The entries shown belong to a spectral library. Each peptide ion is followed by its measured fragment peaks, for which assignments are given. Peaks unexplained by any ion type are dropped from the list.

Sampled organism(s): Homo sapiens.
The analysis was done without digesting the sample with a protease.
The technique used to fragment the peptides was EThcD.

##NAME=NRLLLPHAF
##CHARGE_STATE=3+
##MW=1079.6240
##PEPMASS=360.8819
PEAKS
	120.081|206 "F immonium"
	249.159|210 "b4++"
	288.179|477 "c2"
	384.235|241 "b3"
	401.264|448 "c3"
	431.275|999 "c7++"
	453.226|178 "y4-H2O"
	466.793|637 "c8++"
	471.236|922 "y4"
	497.319|371 "b4"
	584.320|203 "y5"
	610.400|168 "b5"
	724.480|354 "c6"
	794.467|225 "z7"
Match confidence: confident, 99%

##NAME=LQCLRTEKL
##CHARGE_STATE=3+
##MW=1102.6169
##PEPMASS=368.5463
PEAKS
	242.150|301 "b2"
	345.159|211 "b3"
	431.748|186 "y7++"
	475.267|254 "c4"
	495.278|943 "c8++"
	630.372|616 "z5"
	631.371|999 "c5"
	732.419|713 "c6"
	743.456|262 "z6"
	759.473|414 "y6"
	861.452|958 "c7"
	862.470|640 "y7"
	974.540|188 "z8"
Match confidence: confident, 99%

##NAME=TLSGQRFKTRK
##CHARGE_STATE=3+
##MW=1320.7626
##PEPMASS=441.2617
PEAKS
	187.145|331 "a2"
	215.139|146 "b2"
	388.243|153 "z3"
	410.256|173 "z6++"
	435.257|126 "precursor-H2O+++"
	435.593|167 "precursor-NH3+++"
	474.287|747 "z7++"
	502.801|412 "z8++"
	504.278|993 "c5"
	516.340|406 "z4"
	546.316|351 "z9++"
	554.324|999 "y9++"
	596.851|902 "c10++"
	807.451|596 "c7"
	819.510|865 "z6"
	935.543|587 "c8"
	947.560|192 "z7"
	948.579|680 "z7+H"
	1005.601|319 "z8+H"
	1036.596|969 "c9"
	1091.625|141 "z9"
Match confidence: confident, 99%

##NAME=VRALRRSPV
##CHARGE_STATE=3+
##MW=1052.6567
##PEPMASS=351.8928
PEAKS
	239.148|102 "b2-NH3"
	273.204|999 "c2"
	318.871|191 "y8+++"
	344.241|273 "c3"
	346.220|47 "precursor-NH3+++"
	356.229|57 "z6++"
	385.267|857 "c6++"
	442.254|107 "z4"
	457.326|393 "c4"
	469.792|206 "z8++"
	477.306|374 "c8++"
	598.353|351 "z5"
	613.423|408 "c5"
	711.445|208 "z6"
	769.526|368 "c6"
	782.478|937 "z7"
	938.577|83 "z8"
	939.580|497 "z8+H"
	953.602|92 "c8"
	954.592|136 "y8"
Match confidence: confident, 99%

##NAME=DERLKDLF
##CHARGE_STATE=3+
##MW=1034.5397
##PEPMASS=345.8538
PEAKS
	120.081|999 "F immonium"
	166.086|293 "y1"
	217.082|280 "a2"
	245.077|181 "b2"
	261.159|229 "y2-H2O"
	330.197|215 "c5++"
	379.197|143 "b6++"
	387.709|615 "c6++"
	418.205|438 "c3"
	435.741|245 "b7++"
	444.253|448 "c7++"
	531.290|491 "c4"
	619.365|313 "z5"
	642.359|76 "b5"
	658.374|91 "c5-H"
	659.382|636 "c5"
	774.413|259 "c6"
	775.455|414 "z6"
Match confidence: confident, 99%